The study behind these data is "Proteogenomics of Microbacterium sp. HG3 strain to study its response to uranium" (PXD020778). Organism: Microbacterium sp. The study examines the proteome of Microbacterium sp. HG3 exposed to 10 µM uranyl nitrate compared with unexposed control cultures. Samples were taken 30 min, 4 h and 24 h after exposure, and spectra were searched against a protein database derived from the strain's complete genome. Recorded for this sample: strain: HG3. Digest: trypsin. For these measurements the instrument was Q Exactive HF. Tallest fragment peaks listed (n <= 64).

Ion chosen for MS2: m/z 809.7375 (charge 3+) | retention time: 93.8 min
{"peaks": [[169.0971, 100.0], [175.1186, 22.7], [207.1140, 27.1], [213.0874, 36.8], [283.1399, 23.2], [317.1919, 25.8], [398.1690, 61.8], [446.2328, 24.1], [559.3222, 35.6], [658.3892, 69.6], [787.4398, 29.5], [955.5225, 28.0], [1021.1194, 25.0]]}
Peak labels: 175.1186 y(1), 317.1919 y(3), 446.2328 y(4), 559.3222 y(5), 658.3892 y(6), 787.4398 y(7), 955.5225 y(9), 169.0971 internal PA, 213.0874 internal PD
Ranked matches:
1. TGAINLGQGFPDEDGPAEVLEAAR [fairly confident]
Mass error: +7.9 ppm
Share of listed intensity explained: 73%
Cleavages seen: 7 of 23
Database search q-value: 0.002
Observed mass: 2426.191 Da